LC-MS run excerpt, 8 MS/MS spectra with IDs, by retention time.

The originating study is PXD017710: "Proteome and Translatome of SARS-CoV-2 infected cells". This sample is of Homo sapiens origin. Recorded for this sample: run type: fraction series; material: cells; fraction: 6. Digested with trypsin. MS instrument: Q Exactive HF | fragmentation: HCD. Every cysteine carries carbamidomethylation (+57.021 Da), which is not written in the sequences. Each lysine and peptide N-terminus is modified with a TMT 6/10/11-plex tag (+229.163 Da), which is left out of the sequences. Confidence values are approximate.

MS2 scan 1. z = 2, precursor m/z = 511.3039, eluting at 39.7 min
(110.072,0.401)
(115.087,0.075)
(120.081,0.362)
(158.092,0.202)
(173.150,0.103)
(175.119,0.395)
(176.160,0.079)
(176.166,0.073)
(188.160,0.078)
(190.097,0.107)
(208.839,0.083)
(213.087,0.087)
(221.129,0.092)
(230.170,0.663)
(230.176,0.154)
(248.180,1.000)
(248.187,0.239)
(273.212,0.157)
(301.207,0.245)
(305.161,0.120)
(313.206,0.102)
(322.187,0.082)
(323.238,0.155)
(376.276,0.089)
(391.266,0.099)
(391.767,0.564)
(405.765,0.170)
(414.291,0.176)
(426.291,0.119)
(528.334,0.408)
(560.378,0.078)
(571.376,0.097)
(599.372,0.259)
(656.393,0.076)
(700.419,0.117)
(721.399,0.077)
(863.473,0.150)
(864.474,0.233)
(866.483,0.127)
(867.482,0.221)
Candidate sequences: {"ALNATFR": "confident, 99%"}
Monoisotopic mass: 1020.5919 Da | Error: +1.3 ppm | Bond coverage: 6 of 6 | From protein: Sorting nexin-4 (SNX4, O95219) | Precursor neutral mass: 1020.593 Da
Fragment ions:
(110.072,0.401) (?)
(115.087,0.075) (?)
(120.081,0.362) (imm F)
(158.092,0.202) (y1-17)
(173.150,0.103) (?)
(175.119,0.395) (y1)
(176.160,0.079) (?)
(176.166,0.073) (?)
(188.160,0.078) (?)
(190.097,0.107) (?)
(208.839,0.083) (?)
(213.087,0.087) (?)
(221.129,0.092) (?)
(230.170,0.663) (cleaved tag)
(230.176,0.154) (?)
(248.180,1.000) (?)
(248.187,0.239) (?)
(273.212,0.157) (a1)
(301.207,0.245) (b1)
(305.161,0.120) (y2-17)
(313.206,0.102) (?)
(322.187,0.082) (y2)
(323.238,0.155) (?)
(376.276,0.089) (?)
(391.266,0.099) (?)
(391.767,0.564) (?)
(405.765,0.170) (?)
(414.291,0.176) (b2)
(426.291,0.119) (?)
(528.334,0.408) (b3)
(560.378,0.078) (?)
(571.376,0.097) (a4)
(599.372,0.259) (b4)
(656.393,0.076) (?)
(700.419,0.117) (b5)
(721.399,0.077) (y6)
(863.473,0.150) (?)
(864.474,0.233) (?)
(866.483,0.127) (?)
(867.482,0.221) (?)

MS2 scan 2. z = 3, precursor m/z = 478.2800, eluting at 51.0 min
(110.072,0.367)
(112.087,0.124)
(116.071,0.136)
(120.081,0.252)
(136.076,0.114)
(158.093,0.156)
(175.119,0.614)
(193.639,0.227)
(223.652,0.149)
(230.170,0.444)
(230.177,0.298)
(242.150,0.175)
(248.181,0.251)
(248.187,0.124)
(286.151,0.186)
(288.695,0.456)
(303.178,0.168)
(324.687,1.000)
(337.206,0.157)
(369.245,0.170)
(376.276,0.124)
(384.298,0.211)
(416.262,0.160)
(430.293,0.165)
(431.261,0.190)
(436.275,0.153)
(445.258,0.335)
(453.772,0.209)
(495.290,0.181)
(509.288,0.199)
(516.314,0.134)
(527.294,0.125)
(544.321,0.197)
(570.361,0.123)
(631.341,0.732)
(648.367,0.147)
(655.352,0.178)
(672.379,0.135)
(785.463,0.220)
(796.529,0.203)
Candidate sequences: {"RFDLQQLQR": "confident, 99%"}
Monoisotopic mass: 1431.8149 Da | Error: +2.3 ppm | Bond coverage: 7 of 8 | From protein: Protein CASP (CUX1, Q13948) | Precursor neutral mass: 1431.818 Da
Fragment ions:
(110.072,0.367) (?)
(112.087,0.124) (imm R-17)
(116.071,0.136) (?)
(120.081,0.252) (imm F)
(136.076,0.114) (?)
(158.093,0.156) (y1-17)
(175.119,0.614) (y1)
(193.639,0.227) (b1^2)
(223.652,0.149) (?)
(230.170,0.444) (cleaved tag)
(230.177,0.298) (?)
(242.150,0.175) (int LQ)
(248.181,0.251) (?)
(248.187,0.124) (?)
(286.151,0.186) (y2-17)
(288.695,0.456) (?)
(303.178,0.168) (y2)
(324.687,1.000) (b3^2)
(337.206,0.157) (?)
(369.245,0.170) (?)
(376.276,0.124) (?)
(384.298,0.211) (?)
(416.262,0.160) (y3)
(430.293,0.165) (?)
(431.261,0.190) (?)
(436.275,0.153) (?)
(445.258,0.335) (b5^2)
(453.772,0.209) (?)
(495.290,0.181) (?)
(509.288,0.199) (b6^2)
(516.314,0.134) (b2-17)
(527.294,0.125) (y4-17)
(544.321,0.197) (y4)
(570.361,0.123) (?)
(631.341,0.732) (b3-17)
(648.367,0.147) (b3)
(655.352,0.178) (y5-17)
(672.379,0.135) (y5)
(785.463,0.220) (y6)
(796.529,0.203) (?)

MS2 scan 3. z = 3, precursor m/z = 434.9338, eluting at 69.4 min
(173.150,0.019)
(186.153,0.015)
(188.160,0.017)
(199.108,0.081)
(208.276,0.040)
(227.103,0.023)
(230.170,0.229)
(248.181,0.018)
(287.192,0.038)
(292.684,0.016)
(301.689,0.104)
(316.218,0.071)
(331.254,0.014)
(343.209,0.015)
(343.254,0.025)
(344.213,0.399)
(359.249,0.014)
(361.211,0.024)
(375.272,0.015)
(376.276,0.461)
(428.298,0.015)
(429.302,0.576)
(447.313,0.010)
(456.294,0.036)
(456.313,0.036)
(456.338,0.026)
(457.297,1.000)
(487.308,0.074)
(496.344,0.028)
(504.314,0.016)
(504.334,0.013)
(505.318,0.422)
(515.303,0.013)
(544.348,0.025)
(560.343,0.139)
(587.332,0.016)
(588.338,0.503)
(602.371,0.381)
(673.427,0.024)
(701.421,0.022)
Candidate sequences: {"GGIMLPEK": "confident, 99%"}
Monoisotopic mass: 1301.7783 Da | Error: +1.0 ppm | Bond coverage: 7 of 7 | From protein: 10 kDa heat shock protein, mitochondrial (HSPE1, P61604) | Precursor neutral mass: 1301.780 Da
Fragment ions:
(173.150,0.019) (?)
(186.153,0.015) (?)
(188.160,0.017) (?)
(199.108,0.081) (int PE-28)
(208.276,0.040) (?)
(227.103,0.023) (int PE)
(230.170,0.229) (cleaved tag)
(248.181,0.018) (?)
(287.192,0.038) (b1)
(292.684,0.016) (y3-18^2)
(301.689,0.104) (y3^2)
(316.218,0.071) (a2)
(331.254,0.014) (?)
(343.209,0.015) (?)
(343.254,0.025) (?)
(344.213,0.399) (b2)
(359.249,0.014) (y1-17)
(361.211,0.024) (?)
(375.272,0.015) (?)
(376.276,0.461) (y1)
(428.298,0.015) (?)
(429.302,0.576) (a3)
(447.313,0.010) (?)
(456.294,0.036) (?)
(456.313,0.036) (?)
(456.338,0.026) (?)
(457.297,1.000) (b3)
(487.308,0.074) (y2-18)
(496.344,0.028) (?)
(504.314,0.016) (?)
(504.334,0.013) (?)
(505.318,0.422) (y2)
(515.303,0.013) (?)
(544.348,0.025) (?)
(560.343,0.139) (a4)
(587.332,0.016) (?)
(588.338,0.503) (b4)
(602.371,0.381) (y3)
(673.427,0.024) (a5)
(701.421,0.022) (b5)

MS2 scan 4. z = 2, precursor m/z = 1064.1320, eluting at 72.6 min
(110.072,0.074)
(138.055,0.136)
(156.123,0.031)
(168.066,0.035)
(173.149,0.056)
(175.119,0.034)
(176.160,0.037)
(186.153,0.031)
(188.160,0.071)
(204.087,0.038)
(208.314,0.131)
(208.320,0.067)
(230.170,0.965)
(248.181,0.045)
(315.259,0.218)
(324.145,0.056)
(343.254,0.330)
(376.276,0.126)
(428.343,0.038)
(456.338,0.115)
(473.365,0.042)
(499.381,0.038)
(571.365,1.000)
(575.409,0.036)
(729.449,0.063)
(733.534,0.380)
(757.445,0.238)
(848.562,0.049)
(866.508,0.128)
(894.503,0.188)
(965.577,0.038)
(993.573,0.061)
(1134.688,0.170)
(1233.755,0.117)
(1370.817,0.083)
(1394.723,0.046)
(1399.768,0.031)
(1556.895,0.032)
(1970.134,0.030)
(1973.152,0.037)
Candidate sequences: {"ILDWHVANTDKK": "confident, 99%"}
Monoisotopic mass: 2126.2457 Da | Error: +1.8 ppm | Bond coverage: 9 of 11 | From protein: Transaldolase (TALDO1, P37837) | Precursor neutral mass: 2126.249 Da
Fragment ions:
(110.072,0.074) (imm H)
(138.055,0.136) (?)
(156.123,0.031) (?)
(168.066,0.035) (?)
(173.149,0.056) (?)
(175.119,0.034) (?)
(176.160,0.037) (?)
(186.153,0.031) (?)
(188.160,0.071) (?)
(204.087,0.038) (?)
(208.314,0.131) (?)
(208.320,0.067) (?)
(230.170,0.965) (cleaved tag)
(248.181,0.045) (?)
(315.259,0.218) (a1)
(324.145,0.056) (int WH)
(343.254,0.330) (b1)
(376.276,0.126) (y1)
(428.343,0.038) (a2)
(456.338,0.115) (b2)
(473.365,0.042) (?)
(499.381,0.038) (?)
(571.365,1.000) (b3)
(575.409,0.036) (?)
(729.449,0.063) (a4)
(733.534,0.380) (y2)
(757.445,0.238) (b4)
(848.562,0.049) (y3)
(866.508,0.128) (a5)
(894.503,0.188) (b5)
(965.577,0.038) (a6)
(993.573,0.061) (b6)
(1134.688,0.170) (y6)
(1233.755,0.117) (y7)
(1370.817,0.083) (y8)
(1394.723,0.046) (b10)
(1399.768,0.031) (?)
(1556.895,0.032) (y9)
(1970.134,0.030) (?)
(1973.152,0.037) (?)

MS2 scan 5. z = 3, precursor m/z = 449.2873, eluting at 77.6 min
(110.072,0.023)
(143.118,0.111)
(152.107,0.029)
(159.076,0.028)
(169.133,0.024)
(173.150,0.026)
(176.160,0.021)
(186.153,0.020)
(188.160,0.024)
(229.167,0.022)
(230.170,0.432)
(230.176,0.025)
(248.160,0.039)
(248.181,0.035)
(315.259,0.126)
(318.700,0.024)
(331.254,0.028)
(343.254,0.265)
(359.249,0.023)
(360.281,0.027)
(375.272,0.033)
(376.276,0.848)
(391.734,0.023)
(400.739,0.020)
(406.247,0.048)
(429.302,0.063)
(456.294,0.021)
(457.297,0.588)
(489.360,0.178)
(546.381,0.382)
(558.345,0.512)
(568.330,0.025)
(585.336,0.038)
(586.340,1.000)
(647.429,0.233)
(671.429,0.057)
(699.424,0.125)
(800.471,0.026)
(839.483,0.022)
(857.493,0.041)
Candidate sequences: {"INELTGIK": "confident, 99%"}
Monoisotopic mass: 1344.8382 Da | Error: +1.4 ppm | Bond coverage: 7 of 7 | From protein: 26S proteasome regulatory subunit 7 (PSMC2, P35998) | Precursor neutral mass: 1344.840 Da
Fragment ions:
(110.072,0.023) (?)
(143.118,0.111) (?)
(152.107,0.029) (?)
(159.076,0.028) (int TG)
(169.133,0.024) (?)
(173.150,0.026) (?)
(176.160,0.021) (?)
(186.153,0.020) (?)
(188.160,0.024) (?)
(229.167,0.022) (?)
(230.170,0.432) (cleaved tag)
(230.176,0.025) (?)
(248.160,0.039) (?)
(248.181,0.035) (?)
(315.259,0.126) (a1)
(318.700,0.024) (?)
(331.254,0.028) (?)
(343.254,0.265) (b1)
(359.249,0.023) (y1-17)
(360.281,0.027) (?)
(375.272,0.033) (?)
(376.276,0.848) (y1)
(391.734,0.023) (?)
(400.739,0.020) (?)
(406.247,0.048) (?)
(429.302,0.063) (a2)
(456.294,0.021) (?)
(457.297,0.588) (b2)
(489.360,0.178) (y2)
(546.381,0.382) (y3)
(558.345,0.512) (a3)
(568.330,0.025) (b3-18)
(585.336,0.038) (?)
(586.340,1.000) (b3)
(647.429,0.233) (y4)
(671.429,0.057) (a4)
(699.424,0.125) (b4)
(800.471,0.026) (b5)
(839.483,0.022) (b6-18)
(857.493,0.041) (b6)

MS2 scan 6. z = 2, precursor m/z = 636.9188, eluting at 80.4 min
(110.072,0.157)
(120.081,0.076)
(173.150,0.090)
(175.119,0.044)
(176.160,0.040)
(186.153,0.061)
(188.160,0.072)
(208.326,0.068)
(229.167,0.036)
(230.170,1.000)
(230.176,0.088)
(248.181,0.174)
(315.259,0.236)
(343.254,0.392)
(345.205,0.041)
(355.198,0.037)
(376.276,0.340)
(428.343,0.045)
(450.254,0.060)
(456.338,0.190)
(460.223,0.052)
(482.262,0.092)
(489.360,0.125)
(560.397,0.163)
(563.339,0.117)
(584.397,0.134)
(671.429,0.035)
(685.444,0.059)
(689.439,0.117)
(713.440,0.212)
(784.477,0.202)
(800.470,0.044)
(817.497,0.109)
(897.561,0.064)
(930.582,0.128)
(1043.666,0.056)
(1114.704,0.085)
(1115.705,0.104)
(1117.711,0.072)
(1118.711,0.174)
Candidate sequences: {"LLQEALK": "confident, 99%"}
Monoisotopic mass: 1271.8219 Da | Error: +0.9 ppm | Bond coverage: 6 of 6 | From protein: Surfeit locus protein 6 (SURF6, O75683) | Precursor neutral mass: 1271.823 Da
Fragment ions:
(110.072,0.157) (?)
(120.081,0.076) (?)
(173.150,0.090) (?)
(175.119,0.044) (?)
(176.160,0.040) (?)
(186.153,0.061) (?)
(188.160,0.072) (?)
(208.326,0.068) (?)
(229.167,0.036) (?)
(230.170,1.000) (cleaved tag)
(230.176,0.088) (?)
(248.181,0.174) (?)
(315.259,0.236) (a1)
(343.254,0.392) (b1)
(345.205,0.041) (?)
(355.198,0.037) (?)
(376.276,0.340) (y1)
(428.343,0.045) (a2)
(450.254,0.060) (?)
(456.338,0.190) (b2)
(460.223,0.052) (?)
(482.262,0.092) (?)
(489.360,0.125) (y2)
(560.397,0.163) (y3)
(563.339,0.117) (?)
(584.397,0.134) (b3)
(671.429,0.035) (y4-18)
(685.444,0.059) (a4)
(689.439,0.117) (y4)
(713.440,0.212) (b4)
(784.477,0.202) (b5)
(800.470,0.044) (y5-17)
(817.497,0.109) (y5)
(897.561,0.064) (b6)
(930.582,0.128) (y6)
(1043.666,0.056) (?)
(1114.704,0.085) (?)
(1115.705,0.104) (?)
(1117.711,0.072) (?)
(1118.711,0.174) (?)

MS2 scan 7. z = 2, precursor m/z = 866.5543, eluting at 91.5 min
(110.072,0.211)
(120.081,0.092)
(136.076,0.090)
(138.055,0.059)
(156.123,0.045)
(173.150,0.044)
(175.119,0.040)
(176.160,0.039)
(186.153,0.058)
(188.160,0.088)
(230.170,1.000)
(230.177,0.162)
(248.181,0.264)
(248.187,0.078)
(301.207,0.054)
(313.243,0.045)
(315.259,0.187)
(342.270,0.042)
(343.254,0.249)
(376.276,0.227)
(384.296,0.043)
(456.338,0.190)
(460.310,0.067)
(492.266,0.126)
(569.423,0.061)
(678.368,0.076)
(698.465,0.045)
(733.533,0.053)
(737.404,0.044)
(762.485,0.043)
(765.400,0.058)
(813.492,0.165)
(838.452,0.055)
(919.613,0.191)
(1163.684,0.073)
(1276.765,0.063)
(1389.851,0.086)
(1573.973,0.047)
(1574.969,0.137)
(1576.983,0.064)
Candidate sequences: {"ILIEDWKK": "confident, 99%"}
Monoisotopic mass: 1731.0903 Da | Error: +2.1 ppm | Bond coverage: 7 of 7 | From protein: Glucosidase 2 subunit beta (PRKCSH, P14314) | Precursor neutral mass: 1731.094 Da
Fragment ions:
(110.072,0.211) (?)
(120.081,0.092) (?)
(136.076,0.090) (?)
(138.055,0.059) (?)
(156.123,0.045) (?)
(173.150,0.044) (?)
(175.119,0.040) (?)
(176.160,0.039) (?)
(186.153,0.058) (?)
(188.160,0.088) (?)
(230.170,1.000) (cleaved tag)
(230.177,0.162) (?)
(248.181,0.264) (?)
(248.187,0.078) (?)
(301.207,0.054) (?)
(313.243,0.045) (?)
(315.259,0.187) (a1)
(342.270,0.042) (?)
(343.254,0.249) (b1)
(376.276,0.227) (y1)
(384.296,0.043) (?)
(456.338,0.190) (b2)
(460.310,0.067) (?)
(492.266,0.126) (?)
(569.423,0.061) (b3)
(678.368,0.076) (?)
(698.465,0.045) (b4)
(733.533,0.053) (y2)
(737.404,0.044) (?)
(762.485,0.043) (?)
(765.400,0.058) (?)
(813.492,0.165) (b5)
(838.452,0.055) (?)
(919.613,0.191) (y3)
(1163.684,0.073) (y5)
(1276.765,0.063) (y6)
(1389.851,0.086) (y7)
(1573.973,0.047) (?)
(1574.969,0.137) (?)
(1576.983,0.064) (?)

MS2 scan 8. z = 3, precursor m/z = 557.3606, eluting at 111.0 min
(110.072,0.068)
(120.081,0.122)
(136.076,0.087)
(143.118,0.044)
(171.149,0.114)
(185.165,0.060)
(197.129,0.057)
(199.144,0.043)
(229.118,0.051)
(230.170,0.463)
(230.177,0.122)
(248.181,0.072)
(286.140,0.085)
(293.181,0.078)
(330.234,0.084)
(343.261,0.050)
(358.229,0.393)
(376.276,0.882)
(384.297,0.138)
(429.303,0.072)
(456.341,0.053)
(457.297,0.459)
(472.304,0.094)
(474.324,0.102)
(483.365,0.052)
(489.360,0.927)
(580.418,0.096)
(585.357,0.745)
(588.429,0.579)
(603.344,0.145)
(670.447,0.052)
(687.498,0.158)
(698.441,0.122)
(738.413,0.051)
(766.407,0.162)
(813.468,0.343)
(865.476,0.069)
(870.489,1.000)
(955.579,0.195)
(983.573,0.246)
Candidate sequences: {"QVQIDGLVVLK": "confident, 99%"}
Monoisotopic mass: 1669.0544 Da | Error: +3.3 ppm | Bond coverage: 10 of 10 | From protein: Eukaryotic translation initiation factor 3 subunit H (EIF3H, O15372) | Precursor neutral mass: 1669.060 Da
Fragment ions:
(110.072,0.068) (?)
(120.081,0.122) (?)
(136.076,0.087) (?)
(143.118,0.044) (?)
(171.149,0.114) (int VV-28)
(185.165,0.060) (?)
(197.129,0.057) (?)
(199.144,0.043) (int VV)
(229.118,0.051) (int ID)
(230.170,0.463) (cleaved tag)
(230.177,0.122) (?)
(248.181,0.072) (?)
(286.140,0.085) (int IDG)
(293.181,0.078) (?)
(330.234,0.084) (a1)
(343.261,0.050) (?)
(358.229,0.393) (b1)
(376.276,0.882) (y1)
(384.297,0.138) (?)
(429.303,0.072) (y6^2)
(456.341,0.053) (?)
(457.297,0.459) (b2)
(472.304,0.094) (?)
(474.324,0.102) (?)
(483.365,0.052) (?)
(489.360,0.927) (y2)
(580.418,0.096) (?)
(585.357,0.745) (b3)
(588.429,0.579) (y3)
(603.344,0.145) (?)
(670.447,0.052) (a4)
(687.498,0.158) (y4)
(698.441,0.122) (b4)
(738.413,0.051) (?)
(766.407,0.162) (?)
(813.468,0.343) (b5)
(865.476,0.069) (?)
(870.489,1.000) (b6)
(955.579,0.195) (a7)
(983.573,0.246) (b7)